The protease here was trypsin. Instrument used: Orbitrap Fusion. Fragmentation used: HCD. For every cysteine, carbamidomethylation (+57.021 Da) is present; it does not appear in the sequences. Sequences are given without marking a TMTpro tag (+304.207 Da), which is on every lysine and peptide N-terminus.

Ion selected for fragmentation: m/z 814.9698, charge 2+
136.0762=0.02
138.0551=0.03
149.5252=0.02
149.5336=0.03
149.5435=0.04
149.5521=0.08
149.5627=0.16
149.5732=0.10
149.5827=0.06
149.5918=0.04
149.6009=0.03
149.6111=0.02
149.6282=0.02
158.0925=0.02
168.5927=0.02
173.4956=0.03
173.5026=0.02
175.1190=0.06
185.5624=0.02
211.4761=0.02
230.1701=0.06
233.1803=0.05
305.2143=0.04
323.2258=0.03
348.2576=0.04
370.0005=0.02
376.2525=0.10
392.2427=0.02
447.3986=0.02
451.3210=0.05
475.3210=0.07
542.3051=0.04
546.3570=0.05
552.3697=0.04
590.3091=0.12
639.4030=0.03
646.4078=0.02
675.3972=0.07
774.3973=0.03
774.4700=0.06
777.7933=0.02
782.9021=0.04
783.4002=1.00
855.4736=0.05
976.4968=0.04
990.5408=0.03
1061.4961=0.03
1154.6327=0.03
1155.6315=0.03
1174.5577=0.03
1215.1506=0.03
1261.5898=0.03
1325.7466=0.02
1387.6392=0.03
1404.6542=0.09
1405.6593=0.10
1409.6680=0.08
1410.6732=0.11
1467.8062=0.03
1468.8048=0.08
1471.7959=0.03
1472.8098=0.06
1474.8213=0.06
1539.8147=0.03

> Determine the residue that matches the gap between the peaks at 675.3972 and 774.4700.
With a residue mass of 99.0684, valine (V) matches the gap of 99.0728.

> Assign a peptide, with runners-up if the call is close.
AVAEVSESTK - 0.99

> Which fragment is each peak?
b1 (376.2525), b2 (475.3210), b4 (675.3972), b5 (774.4700), y5 (855.4736), b3 (546.3570), y1 (451.3210), y7^2 (542.3051), intact tag (305.2143), a1 (348.2576), y2 (552.3697), b7 (990.5408), y8 iso1 (1155.6315), y3 (639.4030), y8 (1154.6327)

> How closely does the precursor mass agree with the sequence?
The calculated value is m/z 814.9712, and the resulting error is -1.7 ppm.

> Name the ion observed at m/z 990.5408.
The identity of the m/z 990.5408 peak is b7: the first 7 residues (AVAEVSE), charge 1+.

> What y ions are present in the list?
y1, y2, y3, y5, y7 and y8.

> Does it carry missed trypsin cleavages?
None present.